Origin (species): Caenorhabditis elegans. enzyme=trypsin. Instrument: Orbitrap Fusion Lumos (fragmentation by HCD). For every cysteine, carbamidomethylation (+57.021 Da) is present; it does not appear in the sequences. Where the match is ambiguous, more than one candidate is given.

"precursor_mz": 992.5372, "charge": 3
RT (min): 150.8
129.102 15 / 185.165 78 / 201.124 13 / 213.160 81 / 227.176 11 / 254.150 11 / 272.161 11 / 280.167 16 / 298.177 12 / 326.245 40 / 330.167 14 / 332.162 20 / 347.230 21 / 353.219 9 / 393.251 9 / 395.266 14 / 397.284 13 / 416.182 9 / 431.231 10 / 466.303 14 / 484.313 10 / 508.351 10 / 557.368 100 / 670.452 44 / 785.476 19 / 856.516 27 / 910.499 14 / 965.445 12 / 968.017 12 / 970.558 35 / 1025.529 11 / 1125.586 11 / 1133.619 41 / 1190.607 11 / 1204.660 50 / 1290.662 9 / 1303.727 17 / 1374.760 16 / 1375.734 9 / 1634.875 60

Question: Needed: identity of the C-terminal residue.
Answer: Lysine, K.

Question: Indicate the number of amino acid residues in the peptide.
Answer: It has 28 residues.

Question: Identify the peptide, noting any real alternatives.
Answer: VILASLESLDN[Deamidated]GKPYAVAYNADLPLSIK
Confidence: almost certain, 99%

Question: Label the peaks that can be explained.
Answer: y3 (347.230); y5 (557.368); y6 (670.452); y7 (785.476); y8 (856.516); y9 (970.558); y10 (1133.619); y11 (1204.660); y12 (1303.727); y13 (1374.760); y15 (1634.875); y17^2+ (910.499); y18^2+ (968.017); y19^2+ (1025.529); y21^2+ (1125.586); b2 (213.160); b3 (326.245); b4 (397.284); b5 (484.313); y1-H2O (129.102); b5-H2O (466.303); a2 (185.165); internal-SL (201.124); internal-IL (227.176); internal-LAS-H2O (254.150); internal-LAS (272.161); internal-PLS-H2O (280.167); internal-PLS (298.177); internal-SLE (330.167); internal-PYA (332.162); internal-PYAV (431.231)